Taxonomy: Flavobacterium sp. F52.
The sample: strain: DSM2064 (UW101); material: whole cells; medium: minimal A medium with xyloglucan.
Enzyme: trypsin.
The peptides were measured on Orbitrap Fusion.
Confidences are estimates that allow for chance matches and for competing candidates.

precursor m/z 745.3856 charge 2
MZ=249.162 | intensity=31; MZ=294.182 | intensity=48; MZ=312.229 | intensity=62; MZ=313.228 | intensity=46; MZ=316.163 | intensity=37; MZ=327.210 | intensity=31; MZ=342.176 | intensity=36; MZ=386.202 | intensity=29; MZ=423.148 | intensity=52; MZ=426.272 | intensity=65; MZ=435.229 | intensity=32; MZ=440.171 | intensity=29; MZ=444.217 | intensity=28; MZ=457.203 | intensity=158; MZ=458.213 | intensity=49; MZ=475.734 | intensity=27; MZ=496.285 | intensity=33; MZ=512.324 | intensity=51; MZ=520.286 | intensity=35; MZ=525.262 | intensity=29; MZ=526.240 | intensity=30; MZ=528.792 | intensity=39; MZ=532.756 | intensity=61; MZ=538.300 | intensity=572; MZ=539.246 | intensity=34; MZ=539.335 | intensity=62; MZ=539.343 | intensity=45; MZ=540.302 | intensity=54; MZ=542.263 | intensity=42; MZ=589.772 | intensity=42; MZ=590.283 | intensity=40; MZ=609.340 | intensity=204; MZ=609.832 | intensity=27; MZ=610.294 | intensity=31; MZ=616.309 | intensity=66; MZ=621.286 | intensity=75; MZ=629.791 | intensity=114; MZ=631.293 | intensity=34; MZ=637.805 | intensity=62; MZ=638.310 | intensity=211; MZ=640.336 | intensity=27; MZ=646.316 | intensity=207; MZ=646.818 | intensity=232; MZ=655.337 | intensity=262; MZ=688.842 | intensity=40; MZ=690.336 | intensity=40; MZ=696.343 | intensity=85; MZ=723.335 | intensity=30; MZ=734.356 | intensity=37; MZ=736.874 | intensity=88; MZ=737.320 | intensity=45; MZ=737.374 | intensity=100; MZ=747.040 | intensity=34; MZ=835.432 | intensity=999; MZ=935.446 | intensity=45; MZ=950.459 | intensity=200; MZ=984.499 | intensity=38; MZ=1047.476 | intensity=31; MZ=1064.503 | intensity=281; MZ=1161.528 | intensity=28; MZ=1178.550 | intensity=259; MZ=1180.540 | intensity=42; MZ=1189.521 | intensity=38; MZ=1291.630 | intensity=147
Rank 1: VVINNDPEAPFFK (confidence 99%)
Intensity explained: 74%; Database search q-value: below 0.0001; Order not shown by the fragments: P7-E8, P10-F11, F12-K13
Assigned peaks:
MZ=249.162 | intensity=31 | ann=?; MZ=294.182 | intensity=48 | ann=y2; MZ=312.229 | intensity=62 | ann=b3; MZ=313.228 | intensity=46 | ann=?; MZ=316.163 | intensity=37 | ann=internal-APF; MZ=327.210 | intensity=31 | ann=?; MZ=342.176 | intensity=36 | ann=internal-INN; MZ=386.202 | intensity=29 | ann=?; MZ=423.148 | intensity=52 | ann=?; MZ=426.272 | intensity=65 | ann=b4; MZ=435.229 | intensity=32 | ann=?; MZ=440.171 | intensity=29 | ann=?; MZ=444.217 | intensity=28 | ann=?; MZ=457.203 | intensity=158 | ann=internal-INND; MZ=458.213 | intensity=49 | ann=?; MZ=475.734 | intensity=27 | ann=y8^2; MZ=496.285 | intensity=33 | ann=?; MZ=512.324 | intensity=51 | ann=?; MZ=520.286 | intensity=35 | ann=?; MZ=525.262 | intensity=29 | ann=?; MZ=526.240 | intensity=30 | ann=?; MZ=528.792 | intensity=39 | ann=?; MZ=532.756 | intensity=61 | ann=y9^2; MZ=538.300 | intensity=572 | ann=y4; MZ=539.246 | intensity=34 | ann=?; MZ=539.335 | intensity=62 | ann=?; MZ=539.343 | intensity=45 | ann=?; MZ=540.302 | intensity=54 | ann=?; MZ=542.263 | intensity=42 | ann=internal-PEAPF; MZ=589.772 | intensity=42 | ann=y10^2; MZ=590.283 | intensity=40 | ann=?; MZ=609.340 | intensity=204 | ann=y5; MZ=609.832 | intensity=27 | ann=?; MZ=610.294 | intensity=31 | ann=?; MZ=616.309 | intensity=66 | ann=?; MZ=621.286 | intensity=75 | ann=?; MZ=629.791 | intensity=114 | ann=?; MZ=631.293 | intensity=34 | ann=?; MZ=637.805 | intensity=62 | ann=y11-NH3^2; MZ=638.310 | intensity=211 | ann=b6-NH3; MZ=640.336 | intensity=27 | ann=?; MZ=646.316 | intensity=207 | ann=y11^2; MZ=646.818 | intensity=232 | ann=y11^2 isotope; MZ=655.337 | intensity=262 | ann=b6; MZ=688.842 | intensity=40 | ann=?; MZ=690.336 | intensity=40 | ann=?; MZ=696.343 | intensity=85 | ann=?; MZ=723.335 | intensity=30 | ann=?; MZ=734.356 | intensity=37 | ann=?; MZ=736.874 | intensity=88 | ann=p-NH3^2; MZ=737.320 | intensity=45 | ann=?; MZ=737.374 | intensity=100 | ann=p-NH3^2 isotope; MZ=747.040 | intensity=34 | ann=?; MZ=835.432 | intensity=999 | ann=y7; MZ=935.446 | intensity=45 | ann=b9-NH3; MZ=950.459 | intensity=200 | ann=y8; MZ=984.499 | intensity=38 | ann=?; MZ=1047.476 | intensity=31 | ann=y9-NH3; MZ=1064.503 | intensity=281 | ann=y9; MZ=1161.528 | intensity=28 | ann=y10-NH3; MZ=1178.550 | intensity=259 | ann=y10; MZ=1180.540 | intensity=42 | ann=?; MZ=1189.521 | intensity=38 | ann=?; MZ=1291.630 | intensity=147 | ann=y11